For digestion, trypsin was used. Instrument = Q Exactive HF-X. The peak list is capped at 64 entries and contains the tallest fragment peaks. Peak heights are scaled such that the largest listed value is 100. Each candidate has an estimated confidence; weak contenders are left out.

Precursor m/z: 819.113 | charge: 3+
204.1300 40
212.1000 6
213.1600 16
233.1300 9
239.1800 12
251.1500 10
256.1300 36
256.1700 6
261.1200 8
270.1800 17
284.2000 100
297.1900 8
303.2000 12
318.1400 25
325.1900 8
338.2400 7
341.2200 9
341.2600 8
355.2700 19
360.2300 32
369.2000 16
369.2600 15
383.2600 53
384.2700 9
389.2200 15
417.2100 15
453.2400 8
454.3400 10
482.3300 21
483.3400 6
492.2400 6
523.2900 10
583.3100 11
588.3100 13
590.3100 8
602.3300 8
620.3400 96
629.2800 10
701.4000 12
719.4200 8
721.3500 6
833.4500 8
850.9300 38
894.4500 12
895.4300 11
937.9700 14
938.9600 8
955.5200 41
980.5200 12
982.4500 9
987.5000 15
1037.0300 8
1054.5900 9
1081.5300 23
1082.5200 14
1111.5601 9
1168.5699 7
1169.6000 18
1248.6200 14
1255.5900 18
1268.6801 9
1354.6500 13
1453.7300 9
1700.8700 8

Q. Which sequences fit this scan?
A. GLIVVVSSPGGLQHMFNVPYGVGK (0.99)

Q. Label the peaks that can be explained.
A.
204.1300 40 n/a
212.1000 6 n/a
213.1600 16 int. IV
233.1300 9 n/a
239.1800 12 n/a
251.1500 10 n/a
256.1300 36 n/a
256.1700 6 n/a
261.1200 8 n/a
270.1800 17 n/a
284.2000 100 b3+
297.1900 8 n/a
303.2000 12 y3+
318.1400 25 n/a
325.1900 8 int. PGGL
338.2400 7 n/a
341.2200 9 n/a
341.2600 8 n/a
355.2700 19 a4+
360.2300 32 y4+
369.2000 16 n/a
369.2600 15 n/a
383.2600 53 b4+
384.2700 9 n/a
389.2200 15 n/a
417.2100 15 int. VPYG
453.2400 8 n/a
454.3400 10 a5+
482.3300 21 b5+
483.3400 6 n/a
492.2400 6 n/a
523.2900 10 y5+
583.3100 11 n/a
588.3100 13 n/a
590.3100 8 n/a
602.3300 8 n/a
620.3400 96 y6+
629.2800 10 n/a
701.4000 12 n/a
719.4200 8 y7+
721.3500 6 n/a
833.4500 8 y8+
850.9300 38 y16++
894.4500 12 y17++
895.4300 11 n/a
937.9700 14 y18++
938.9600 8 n/a
955.5200 41 n/a
980.5200 12 y9+
982.4500 9 n/a
987.5000 15 y19++
1037.0300 8 y20++
1054.5900 9 n/a
1081.5300 23 n/a
1082.5200 14 n/a
1111.5601 9 y10+
1168.5699 7 n/a
1169.6000 18 n/a
1248.6200 14 y11+
1255.5900 18 n/a
1268.6801 9 n/a
1354.6500 13 n/a
1453.7300 9 n/a
1700.8700 8 y16+